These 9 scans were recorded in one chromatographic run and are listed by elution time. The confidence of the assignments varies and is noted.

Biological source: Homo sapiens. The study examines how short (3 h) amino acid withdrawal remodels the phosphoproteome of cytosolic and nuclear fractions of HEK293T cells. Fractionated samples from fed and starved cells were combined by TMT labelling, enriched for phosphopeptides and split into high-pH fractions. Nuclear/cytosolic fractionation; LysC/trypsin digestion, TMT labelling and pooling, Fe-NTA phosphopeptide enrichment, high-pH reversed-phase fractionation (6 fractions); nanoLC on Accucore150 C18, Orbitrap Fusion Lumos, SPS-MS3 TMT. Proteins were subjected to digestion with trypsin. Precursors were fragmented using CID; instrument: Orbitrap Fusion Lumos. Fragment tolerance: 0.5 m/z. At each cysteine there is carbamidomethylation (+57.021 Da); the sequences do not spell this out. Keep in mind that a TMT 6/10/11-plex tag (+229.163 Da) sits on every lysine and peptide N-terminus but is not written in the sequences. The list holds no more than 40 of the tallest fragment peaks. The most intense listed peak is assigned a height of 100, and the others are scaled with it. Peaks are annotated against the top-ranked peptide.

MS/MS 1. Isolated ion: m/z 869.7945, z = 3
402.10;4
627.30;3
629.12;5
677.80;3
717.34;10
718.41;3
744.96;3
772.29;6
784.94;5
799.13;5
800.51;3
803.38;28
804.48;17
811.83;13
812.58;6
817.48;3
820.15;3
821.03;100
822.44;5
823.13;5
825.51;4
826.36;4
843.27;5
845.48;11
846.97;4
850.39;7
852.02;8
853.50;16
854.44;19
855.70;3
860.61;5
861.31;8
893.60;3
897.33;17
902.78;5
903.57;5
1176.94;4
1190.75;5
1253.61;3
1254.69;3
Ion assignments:
- 803.38: b3
- 854.44: y12^2+
- 897.33: b10-98^2+
- 804.48: b3 13C
- 811.83: b15^3+
- 845.48: y12-18^2+
- 717.34: y6
- 629.12: y9-98^2+
- 677.80: y9^2+
- 800.51: y7-98
- 855.70: b9^2+
- 1253.61: b7
- 1254.69: b7 13C
- 718.41: y6 13C
Call: TKDPTHDVKT(ph)PNTETR 85%; else anything else 15%
Bonds covered: 6 of 15

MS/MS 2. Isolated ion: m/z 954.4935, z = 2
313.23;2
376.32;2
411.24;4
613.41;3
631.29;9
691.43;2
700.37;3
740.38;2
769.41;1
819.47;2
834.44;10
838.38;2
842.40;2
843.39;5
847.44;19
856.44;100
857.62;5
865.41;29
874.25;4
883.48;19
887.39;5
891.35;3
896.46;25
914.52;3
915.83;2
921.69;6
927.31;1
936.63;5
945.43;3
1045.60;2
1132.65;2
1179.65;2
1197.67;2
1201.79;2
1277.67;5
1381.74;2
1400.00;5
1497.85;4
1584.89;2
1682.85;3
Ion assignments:
- 631.29: y4
- 1400.00: y10-98
- 1277.67: b7
- 1497.85: y10
- 411.24: b1
- 700.37: y10-98^2+
- 613.41: y4-18
- 945.43: prec-18^2+
- 1179.65: b7-98
- 1201.79: y8-98
- 376.32: y1
Call: T(ph)PTS(ph)SGKPSAK 65%; else T(ph)PT(ph)SSGKPSAK 20%; else T(ph)PTSS(ph)GKPSAK 10%
Same sequence; the site is what is uncertain.

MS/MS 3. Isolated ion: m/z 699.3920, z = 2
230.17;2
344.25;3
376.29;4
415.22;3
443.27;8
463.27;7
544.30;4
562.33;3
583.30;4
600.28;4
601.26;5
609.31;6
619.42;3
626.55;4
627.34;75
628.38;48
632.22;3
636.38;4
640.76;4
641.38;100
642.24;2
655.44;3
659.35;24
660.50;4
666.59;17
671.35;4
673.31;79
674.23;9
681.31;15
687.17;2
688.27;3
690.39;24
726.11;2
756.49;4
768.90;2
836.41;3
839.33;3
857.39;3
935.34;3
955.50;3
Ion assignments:
- 673.31: y4
- 627.34: b4-98
- 690.39: prec-18^2+
- 674.23: y4 13C
- 443.27: b2
- 463.27: y2
- 544.30: b3
- 376.29: y1
- 756.49: y5-98
- 344.25: b1
- 836.41: y5-18
- 935.34: b6
- 655.44: y4-18
- 955.50: y6
- 415.22: a2
Call: NVTT(ph)PISK 99%
Bonds covered: 6 of 7

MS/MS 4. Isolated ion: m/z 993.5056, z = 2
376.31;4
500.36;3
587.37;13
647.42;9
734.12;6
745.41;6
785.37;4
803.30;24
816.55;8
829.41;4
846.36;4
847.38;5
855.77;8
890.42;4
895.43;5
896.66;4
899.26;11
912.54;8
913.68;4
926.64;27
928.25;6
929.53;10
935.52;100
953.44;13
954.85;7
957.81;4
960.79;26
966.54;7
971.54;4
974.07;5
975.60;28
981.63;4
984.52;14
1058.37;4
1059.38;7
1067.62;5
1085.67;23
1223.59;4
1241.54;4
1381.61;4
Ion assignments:
- 803.30: b6-98
- 1085.67: y9
- 984.52: prec-18^2+
- 587.37: y3
- 647.42: b4
- 816.55: y6
- 745.41: y5
- 1067.62: y9-18
- 1223.59: b10-18
- 1241.54: b10
- 376.31: y1
- 1381.61: b12-18
- 971.54: y8-17
- 500.36: b3
Call: GNVFSS(ph)PTAAGTPNK 95%
Bonds covered: 7 of 14

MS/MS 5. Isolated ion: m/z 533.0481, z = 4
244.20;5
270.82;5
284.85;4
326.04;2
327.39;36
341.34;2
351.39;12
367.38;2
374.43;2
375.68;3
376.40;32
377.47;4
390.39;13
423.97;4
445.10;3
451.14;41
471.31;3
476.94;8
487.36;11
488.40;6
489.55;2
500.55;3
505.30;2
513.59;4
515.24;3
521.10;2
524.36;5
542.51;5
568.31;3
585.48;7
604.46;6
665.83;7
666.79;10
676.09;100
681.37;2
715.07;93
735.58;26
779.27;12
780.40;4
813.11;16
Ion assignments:
- 676.09: y10^2+
- 715.07: b11^2+
- 451.14: y10^3+
- 376.40: y1
- 813.11: b13^2+
- 779.27: b5
- 351.39: y4^2+
- 487.36: y2-18
- 665.83: b11-98^2+
- 604.46: y3
- 524.36: b8-98^2+
- 780.40: b5 13C
- 377.47: y1 13C
- 568.31: b4-98
- 471.31: b3-98
- 681.37: b5-98
- 505.30: y2
Call: TAS(ph)PLPLRPDAPVEK 90%; else T(ph)ASPLPLRPDAPVEK 10%
Same sequence; the site is what is uncertain.
Bonds covered: 5 of 14

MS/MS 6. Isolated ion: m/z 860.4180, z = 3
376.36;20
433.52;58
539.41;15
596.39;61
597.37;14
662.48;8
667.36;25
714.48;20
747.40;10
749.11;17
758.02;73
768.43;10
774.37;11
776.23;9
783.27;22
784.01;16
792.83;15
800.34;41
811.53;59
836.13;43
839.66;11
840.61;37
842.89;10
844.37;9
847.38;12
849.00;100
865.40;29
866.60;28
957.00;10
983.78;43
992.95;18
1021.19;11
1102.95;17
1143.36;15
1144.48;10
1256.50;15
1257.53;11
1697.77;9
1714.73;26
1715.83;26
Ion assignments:
- 849.00: b14-18^2+
- 758.02: b12^2+
- 596.39: y3
- 433.52: y6^2+
- 983.78: b17-18^2+
- 865.40: y6
- 1714.73: b14
- 1715.83: b14 13C
- 667.36: y4
- 714.48: b11^2+
- 376.36: y1
- 1102.95: b19^2+
- 1256.50: b9
- 539.41: y2
- 1143.36: b8
- 597.37: y3 13C
- 847.38: y6-18
- 1021.19: b18^2+
- 1257.53: b9 13C
- 957.00: b16^2+
- 768.43: y5
- 1144.48: b8 13C
- 844.37: y15-18^2+
- 776.23: b5-98 or y13^2+
- 662.48: y11^2+
Call: SFENS(ph)PGDLGNSSLPTAGYK 85%; else S(ph)FENSPGDLGNSSLPTAGYK 5%
Same sequence; the site is what is uncertain.
Bonds covered: 10 of 19

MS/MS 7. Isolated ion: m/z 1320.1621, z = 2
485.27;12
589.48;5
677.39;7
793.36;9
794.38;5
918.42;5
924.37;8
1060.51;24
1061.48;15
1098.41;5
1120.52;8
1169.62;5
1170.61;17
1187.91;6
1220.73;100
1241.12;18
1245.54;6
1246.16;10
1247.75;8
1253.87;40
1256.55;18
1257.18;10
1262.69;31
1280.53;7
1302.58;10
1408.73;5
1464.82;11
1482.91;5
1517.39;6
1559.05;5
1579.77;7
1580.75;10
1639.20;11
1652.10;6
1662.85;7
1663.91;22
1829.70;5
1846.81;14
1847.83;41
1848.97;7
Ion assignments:
- 1060.51: y9
- 1061.48: y9 13C
- 1846.81: y17
- 485.27: b3-98
- 1464.82: b12
- 793.36: b5
- 924.37: y17^2+
- 1579.77: b13
- 1662.85: y15
- 589.48: y4
- 918.42: y7
- 1829.70: y17-17
- 794.38: b5 13C
Call: VSS(ph)PLPSPSAMTDAANSQAAAK 75%; else VS(ph)SPLPSPSAMTDAANSQAAAK 15%
Same sequence; the site is what is uncertain.

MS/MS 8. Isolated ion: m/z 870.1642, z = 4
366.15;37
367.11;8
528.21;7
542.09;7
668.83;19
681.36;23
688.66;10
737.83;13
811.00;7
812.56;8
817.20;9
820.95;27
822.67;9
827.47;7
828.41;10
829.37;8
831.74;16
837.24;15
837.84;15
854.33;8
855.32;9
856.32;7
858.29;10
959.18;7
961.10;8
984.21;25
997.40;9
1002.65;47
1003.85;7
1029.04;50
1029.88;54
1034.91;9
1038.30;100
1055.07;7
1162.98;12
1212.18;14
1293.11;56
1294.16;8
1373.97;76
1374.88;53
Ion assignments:
- 1038.30: y26^3+
- 1002.65: y17^2+
- 681.36: b9^2+
- 668.83: y17^3+
- 837.84: b13-98^2+
- 737.83: b10^2+ or b11-98^2+
- 828.41: y5-18
- 688.66: b10-98^2+
- 1034.91: b26^3+
- 997.40: b25^3+
- 854.33: y14^2+
Call: HVMS(ph)DSS(ph)LDLPTVSGQHPPAADIEDLK 30%; else HVMSDS(ph)S(ph)LDLPTVSGQHPPAADIEDLK 30%; else HVMS(ph)DS(ph)SLDLPTVSGQHPPAADIEDLK 30%
Same sequence; the site is what is uncertain.

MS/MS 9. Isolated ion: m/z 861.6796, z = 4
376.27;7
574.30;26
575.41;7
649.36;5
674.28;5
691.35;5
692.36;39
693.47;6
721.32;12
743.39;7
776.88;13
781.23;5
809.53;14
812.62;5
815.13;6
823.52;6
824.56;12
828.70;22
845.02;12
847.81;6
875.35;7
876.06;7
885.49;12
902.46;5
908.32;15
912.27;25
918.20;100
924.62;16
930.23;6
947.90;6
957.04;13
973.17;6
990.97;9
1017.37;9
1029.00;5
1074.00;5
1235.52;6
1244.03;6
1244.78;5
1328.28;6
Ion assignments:
- 918.20: y25^3+
- 692.36: b4
- 912.27: y25-18^3+
- 828.70: y14^2+
- 824.56: y22^3+
- 693.47: b4 13C
- 1235.52: y11
- 973.17: b16^2+
- 674.28: b4-18
- 1074.00: y19^2+
Call: YLSVPPSPNISTSESRS(ph)PPEGDTTLFLSR 40%; else YLSVPPSPNISTSESRSPPEGDTTLFLS(ph)R 10%; else YLSVPPSPNISTSES(ph)RSPPEGDTTLFLSR 10%; else YLSVPPSPNISTS(ph)ESRSPPEGDTTLFLSR 10%; else anything else 30%
Same sequence; the site is what is uncertain.